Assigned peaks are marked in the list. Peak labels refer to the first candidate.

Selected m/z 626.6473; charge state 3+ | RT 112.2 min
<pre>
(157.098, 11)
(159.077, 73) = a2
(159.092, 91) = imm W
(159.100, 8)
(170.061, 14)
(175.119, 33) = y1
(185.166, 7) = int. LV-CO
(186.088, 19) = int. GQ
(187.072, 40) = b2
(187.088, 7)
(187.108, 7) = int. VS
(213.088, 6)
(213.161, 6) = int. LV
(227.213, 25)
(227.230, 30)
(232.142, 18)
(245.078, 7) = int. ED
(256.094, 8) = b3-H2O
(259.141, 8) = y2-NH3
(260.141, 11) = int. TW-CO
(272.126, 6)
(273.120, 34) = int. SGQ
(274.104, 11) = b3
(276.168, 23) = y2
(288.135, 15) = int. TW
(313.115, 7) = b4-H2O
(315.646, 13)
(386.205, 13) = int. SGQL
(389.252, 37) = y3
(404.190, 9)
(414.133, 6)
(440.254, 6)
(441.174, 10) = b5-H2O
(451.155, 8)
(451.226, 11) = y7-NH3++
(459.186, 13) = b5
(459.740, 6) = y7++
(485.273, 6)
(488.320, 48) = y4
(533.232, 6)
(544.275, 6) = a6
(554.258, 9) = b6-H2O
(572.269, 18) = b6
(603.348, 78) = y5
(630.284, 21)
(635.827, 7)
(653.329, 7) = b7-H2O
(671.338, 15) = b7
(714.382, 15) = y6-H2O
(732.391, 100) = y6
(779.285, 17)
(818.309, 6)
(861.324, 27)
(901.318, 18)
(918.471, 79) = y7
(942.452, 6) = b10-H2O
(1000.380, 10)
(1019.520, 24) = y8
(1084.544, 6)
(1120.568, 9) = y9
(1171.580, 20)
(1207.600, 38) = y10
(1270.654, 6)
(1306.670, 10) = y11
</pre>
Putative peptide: DASGQLVSTTWEDVLTR (0.99)
Chemical formula: C80H128N22O30
Calculated mass: 1876.9167 Da
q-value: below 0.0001
Organism: Danio rerio
Neutral mass: 1876.920 Da
Order taken from the database: D1-A2, G4-Q5

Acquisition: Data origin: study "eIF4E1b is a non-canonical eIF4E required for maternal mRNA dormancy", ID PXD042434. Sample species: Danio rerio. Protein digestion was performed with trypsin. The data were collected using HCD fragmentation.